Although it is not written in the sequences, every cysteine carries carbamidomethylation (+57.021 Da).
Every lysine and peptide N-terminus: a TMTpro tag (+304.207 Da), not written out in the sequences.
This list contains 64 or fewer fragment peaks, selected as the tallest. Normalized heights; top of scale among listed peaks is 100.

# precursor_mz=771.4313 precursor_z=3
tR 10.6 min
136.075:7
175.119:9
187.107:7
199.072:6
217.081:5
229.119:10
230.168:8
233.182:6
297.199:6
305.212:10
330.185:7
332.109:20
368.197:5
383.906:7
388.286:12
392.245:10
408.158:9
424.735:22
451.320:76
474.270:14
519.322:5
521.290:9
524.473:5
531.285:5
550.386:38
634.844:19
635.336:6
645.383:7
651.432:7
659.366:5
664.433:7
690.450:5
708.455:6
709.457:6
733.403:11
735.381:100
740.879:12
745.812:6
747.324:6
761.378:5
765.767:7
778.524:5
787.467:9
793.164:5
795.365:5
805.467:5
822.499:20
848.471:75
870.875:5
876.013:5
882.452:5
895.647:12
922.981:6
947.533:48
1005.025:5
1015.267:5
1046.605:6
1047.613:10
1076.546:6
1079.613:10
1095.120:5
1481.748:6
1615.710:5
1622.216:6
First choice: SEVDIVVSEDLNGTVK (near certain)
Modifications: only the fixed ones
Calculated mass: 2311.2768 Da
Precursor error: -2.0 ppm
Matched intensity: 58%
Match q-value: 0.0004
Protein: Inhibitor of nuclear factor kappa-B kinase subunit beta (IKBKB, O14920)
Residues: 239-254
Organism: Homo sapiens
Precursor neutral mass: 2311.272 Da
Annotated peaks:
- 187.11: internal VS
- 199.07: internal SE-18
- 217.08: internal SE
- 229.12: internal EV
- 305.21: tag ion
- 332.11: internal SED
- 392.25: b1
- 451.32: y1
- 521.29: b2
- 550.39: y2
- 651.43: y3
- 690.45: y4-18
- 708.46: y4
- 735.38: b4
- 805.47: y5-17
- 822.50: y5
- 848.47: b5
- 947.53: b6
- 1046.61: b7

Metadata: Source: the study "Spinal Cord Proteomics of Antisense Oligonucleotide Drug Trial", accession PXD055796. The sample comes from Homo sapiens. Sample details: run type: fraction series; material: spinal cord tissue; extract: high-pH reversed-phase peptide fraction; fraction: 57. Digestion enzyme: trypsin. Which instrument and fragmentation? Orbitrap Astral and HCD.